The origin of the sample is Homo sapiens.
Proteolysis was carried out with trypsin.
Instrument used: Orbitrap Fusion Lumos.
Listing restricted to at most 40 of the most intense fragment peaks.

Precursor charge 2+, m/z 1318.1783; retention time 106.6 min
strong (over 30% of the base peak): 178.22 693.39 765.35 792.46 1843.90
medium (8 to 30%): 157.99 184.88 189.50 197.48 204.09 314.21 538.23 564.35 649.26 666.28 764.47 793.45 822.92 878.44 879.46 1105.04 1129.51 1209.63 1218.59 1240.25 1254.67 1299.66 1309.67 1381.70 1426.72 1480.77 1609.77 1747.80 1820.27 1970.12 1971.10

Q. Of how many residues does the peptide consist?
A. 24 residues.

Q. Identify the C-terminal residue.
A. Lysine, K.

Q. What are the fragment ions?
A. 538.23 -> y_5, 666.28 -> y_6 +Q, 765.35 -> y_7 +V, 878.44 -> y_8 +L, 1209.63 -> y_11 +FAI, 1381.70 -> y_13 +GD, 1480.77 -> y_14 +V, 1609.77 -> y_15 +E, 1843.90 -> y_17 +PH, 1105.04 -> y_20++ +HEV, 314.21 -> b_3 +TVL, 564.35 -> b_5 +LH, 693.39 -> b_6 +E, 792.46 -> b_7 +V, 1254.67 -> b_11, 1426.72 -> b_13 +GD, 822.92 -> b_15++ +FA, 879.46 -> b_16++ +I, 649.26 -> y_6-NH3, 764.47 -> a_7, 1309.67 -> prec-NH3++

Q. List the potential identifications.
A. TVLLHEVPHEVGDFAILVQSGC(cam)SK
Probability: 0.99

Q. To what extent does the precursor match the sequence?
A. Calc. m/z 1318.1811, error -2.1 ppm.